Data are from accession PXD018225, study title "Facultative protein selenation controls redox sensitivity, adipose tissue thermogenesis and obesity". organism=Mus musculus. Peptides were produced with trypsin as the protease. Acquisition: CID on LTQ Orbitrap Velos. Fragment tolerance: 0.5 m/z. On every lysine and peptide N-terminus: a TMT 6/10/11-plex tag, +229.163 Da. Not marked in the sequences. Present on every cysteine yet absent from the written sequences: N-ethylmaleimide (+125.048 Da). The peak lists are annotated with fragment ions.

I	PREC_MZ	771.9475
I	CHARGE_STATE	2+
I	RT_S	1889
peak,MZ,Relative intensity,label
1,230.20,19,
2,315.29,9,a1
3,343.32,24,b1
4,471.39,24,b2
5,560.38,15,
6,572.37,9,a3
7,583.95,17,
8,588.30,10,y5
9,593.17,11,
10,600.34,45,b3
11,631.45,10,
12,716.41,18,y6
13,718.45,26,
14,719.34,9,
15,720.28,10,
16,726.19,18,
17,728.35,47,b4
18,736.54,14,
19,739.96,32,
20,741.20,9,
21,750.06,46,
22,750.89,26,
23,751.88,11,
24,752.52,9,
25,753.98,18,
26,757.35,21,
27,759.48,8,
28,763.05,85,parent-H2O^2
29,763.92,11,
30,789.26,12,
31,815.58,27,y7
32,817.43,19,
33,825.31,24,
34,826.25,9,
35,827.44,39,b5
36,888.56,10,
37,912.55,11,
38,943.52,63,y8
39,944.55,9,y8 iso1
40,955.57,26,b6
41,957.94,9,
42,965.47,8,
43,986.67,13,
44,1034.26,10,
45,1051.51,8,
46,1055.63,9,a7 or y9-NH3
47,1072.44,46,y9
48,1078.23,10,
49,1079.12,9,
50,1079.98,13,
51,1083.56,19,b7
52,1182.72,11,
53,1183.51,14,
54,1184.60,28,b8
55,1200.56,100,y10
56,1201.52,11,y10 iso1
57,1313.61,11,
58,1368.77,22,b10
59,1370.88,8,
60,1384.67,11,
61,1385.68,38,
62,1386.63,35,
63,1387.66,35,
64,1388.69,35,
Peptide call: IQEQVQQTLAR, 99%
Modifications: only the fixed ones
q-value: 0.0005
Taxon: Mus musculus
Observed mass: 1541.880 Da
Order not fixed by the main ion series: L9-A10